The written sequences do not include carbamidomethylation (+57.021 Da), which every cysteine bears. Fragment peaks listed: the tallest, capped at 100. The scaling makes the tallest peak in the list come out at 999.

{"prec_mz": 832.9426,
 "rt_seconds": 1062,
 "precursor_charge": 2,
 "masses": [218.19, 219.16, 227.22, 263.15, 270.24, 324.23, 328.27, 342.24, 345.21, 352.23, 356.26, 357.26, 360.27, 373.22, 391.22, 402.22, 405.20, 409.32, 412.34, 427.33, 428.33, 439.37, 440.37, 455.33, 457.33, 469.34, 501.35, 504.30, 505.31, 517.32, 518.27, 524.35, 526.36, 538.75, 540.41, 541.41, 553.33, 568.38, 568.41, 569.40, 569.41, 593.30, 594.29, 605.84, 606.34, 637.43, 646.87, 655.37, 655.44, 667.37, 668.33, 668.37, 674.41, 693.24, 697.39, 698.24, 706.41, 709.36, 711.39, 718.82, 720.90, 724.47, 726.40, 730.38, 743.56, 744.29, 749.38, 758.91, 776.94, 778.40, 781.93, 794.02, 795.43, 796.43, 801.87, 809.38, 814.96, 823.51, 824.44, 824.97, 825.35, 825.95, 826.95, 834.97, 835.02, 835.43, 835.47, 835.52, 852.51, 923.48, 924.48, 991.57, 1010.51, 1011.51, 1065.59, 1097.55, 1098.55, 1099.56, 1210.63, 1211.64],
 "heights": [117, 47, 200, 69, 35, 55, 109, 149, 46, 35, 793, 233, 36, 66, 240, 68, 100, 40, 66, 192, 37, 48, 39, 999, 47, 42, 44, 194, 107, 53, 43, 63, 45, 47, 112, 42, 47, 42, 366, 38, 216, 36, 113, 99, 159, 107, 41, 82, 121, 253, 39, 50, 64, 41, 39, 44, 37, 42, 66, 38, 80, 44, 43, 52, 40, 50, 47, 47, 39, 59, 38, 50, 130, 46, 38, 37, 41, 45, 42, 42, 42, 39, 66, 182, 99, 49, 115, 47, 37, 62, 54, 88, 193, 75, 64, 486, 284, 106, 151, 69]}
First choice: LLEVISSQQYIEDK (confidence 99%)
Modifications: none; Molecular formula: C74H121N17O26; Cleavages seen: 10 of 13; Taxon: Saccharomyces cerevisiae
What each peak is: b(2) 227.22 | a(3) 328.27 | b(3) 356.26 | b(3) M+1 357.26 | y(3)-H2O 373.22 | y(3) 391.22 | a(4) 427.33 | b(4) 455.33 | y(4) 504.30 | a(5) 540.41 | b(5) 568.41 | b(5) M+1 569.40 | y(10)++ 605.84 | b(6)-H2O 637.43 | b(6) 655.44 | y(5) 667.37 | y(5) M+1 668.33 | b(7)-H2O 724.47 | y(6)-NH3 778.40 | y(6) 795.43 | y(6) M+1 796.43 | b(8)-H2O 852.51 | y(7) 923.48 | y(8) 1010.51 | y(8) M+1 1011.51 | y(9) 1097.55 | y(9) M+1 1098.55 | y(10) 1210.63 | y(10) M+1 1211.64

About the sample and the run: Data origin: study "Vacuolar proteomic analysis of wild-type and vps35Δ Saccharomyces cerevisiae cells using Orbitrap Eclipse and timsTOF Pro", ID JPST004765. The sample is from Saccharomyces cerevisiae. Label-free proteomics of vacuoles isolated from wild-type and vps35Δ (retromer-deficient) Saccharomyces cerevisiae BY4741 cells harvested at stationary phase. The aim is to identify retromer cargoes that accumulate on vacuoles when retromer fails and that promote vacuolar membrane curvature linked to lipid droplet degradation. Recorded for this sample: strain: BY4741; material: isolated vacuoles; genotype: vps35 deletion; time: stationary phase. The peptides result from digestion with trypsin. Expect fragment mass errors of up to 0.5 m/z.